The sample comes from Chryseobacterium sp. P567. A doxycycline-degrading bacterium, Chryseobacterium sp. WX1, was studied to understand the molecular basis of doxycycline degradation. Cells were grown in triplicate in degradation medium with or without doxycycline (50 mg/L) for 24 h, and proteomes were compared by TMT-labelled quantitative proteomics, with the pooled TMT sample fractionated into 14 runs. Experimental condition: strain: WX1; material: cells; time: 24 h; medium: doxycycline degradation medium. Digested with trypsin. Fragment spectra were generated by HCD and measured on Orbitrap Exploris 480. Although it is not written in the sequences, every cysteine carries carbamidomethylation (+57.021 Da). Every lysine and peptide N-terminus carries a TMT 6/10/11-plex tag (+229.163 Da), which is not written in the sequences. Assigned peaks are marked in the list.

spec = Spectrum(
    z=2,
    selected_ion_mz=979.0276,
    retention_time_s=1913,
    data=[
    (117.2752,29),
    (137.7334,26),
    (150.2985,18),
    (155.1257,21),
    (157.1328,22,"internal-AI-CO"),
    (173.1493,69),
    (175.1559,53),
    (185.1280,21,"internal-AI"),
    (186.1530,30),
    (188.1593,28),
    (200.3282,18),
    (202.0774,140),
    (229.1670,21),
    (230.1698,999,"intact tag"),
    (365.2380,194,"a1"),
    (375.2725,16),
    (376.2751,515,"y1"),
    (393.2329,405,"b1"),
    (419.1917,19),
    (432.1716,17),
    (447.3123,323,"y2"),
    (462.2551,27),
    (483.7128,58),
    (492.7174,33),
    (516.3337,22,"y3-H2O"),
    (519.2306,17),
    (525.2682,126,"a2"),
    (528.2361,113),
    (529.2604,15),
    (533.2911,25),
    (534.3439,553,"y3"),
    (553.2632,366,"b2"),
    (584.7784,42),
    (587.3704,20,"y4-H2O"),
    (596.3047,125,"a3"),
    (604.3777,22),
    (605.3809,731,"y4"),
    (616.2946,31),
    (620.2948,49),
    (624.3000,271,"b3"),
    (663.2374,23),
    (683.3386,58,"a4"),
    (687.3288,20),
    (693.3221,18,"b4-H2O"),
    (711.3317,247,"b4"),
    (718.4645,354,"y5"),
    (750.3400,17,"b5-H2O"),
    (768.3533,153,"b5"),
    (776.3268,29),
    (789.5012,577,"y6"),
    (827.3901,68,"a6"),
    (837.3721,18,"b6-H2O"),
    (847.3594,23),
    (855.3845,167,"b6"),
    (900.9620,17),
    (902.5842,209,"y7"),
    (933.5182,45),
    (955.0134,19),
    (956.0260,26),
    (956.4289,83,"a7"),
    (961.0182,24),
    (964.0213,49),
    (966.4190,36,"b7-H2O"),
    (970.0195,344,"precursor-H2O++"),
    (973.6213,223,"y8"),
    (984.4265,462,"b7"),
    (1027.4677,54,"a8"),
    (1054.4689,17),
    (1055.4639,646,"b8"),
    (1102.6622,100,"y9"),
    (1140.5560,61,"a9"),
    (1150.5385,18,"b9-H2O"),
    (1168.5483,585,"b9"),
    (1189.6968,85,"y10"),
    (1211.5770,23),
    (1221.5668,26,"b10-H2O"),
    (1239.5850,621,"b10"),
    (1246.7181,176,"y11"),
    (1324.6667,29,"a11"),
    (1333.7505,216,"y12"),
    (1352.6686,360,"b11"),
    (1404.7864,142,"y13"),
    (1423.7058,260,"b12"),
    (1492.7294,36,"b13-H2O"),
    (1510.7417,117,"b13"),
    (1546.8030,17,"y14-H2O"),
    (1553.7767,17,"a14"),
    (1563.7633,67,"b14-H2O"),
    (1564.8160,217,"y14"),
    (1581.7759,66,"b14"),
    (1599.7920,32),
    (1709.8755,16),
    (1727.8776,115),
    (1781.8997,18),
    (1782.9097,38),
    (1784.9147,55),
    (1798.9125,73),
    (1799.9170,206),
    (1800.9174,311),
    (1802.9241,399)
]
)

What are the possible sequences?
{"YCASGSEAIAIASAK": 0.99}

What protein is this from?
acetyl-CoA C-acyltransferase (EG352_02220, A0AAD0YTJ1, Chryseobacterium indologenes), residues 90 to 104 (not unique: other genes encoding it, 5).

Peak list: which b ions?
b1, b2, b3, b4, b5, b6, b7, b8, b9, b10, b11, b12, b13 and b14.

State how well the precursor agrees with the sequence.
Theoretical m/z 979.0269; mass error +0.7 ppm.

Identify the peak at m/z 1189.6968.
The ion y10 gives the peak at m/z 1189.6968; it corresponds to the last 10 residues (SEAIAIASAK), charge 1+.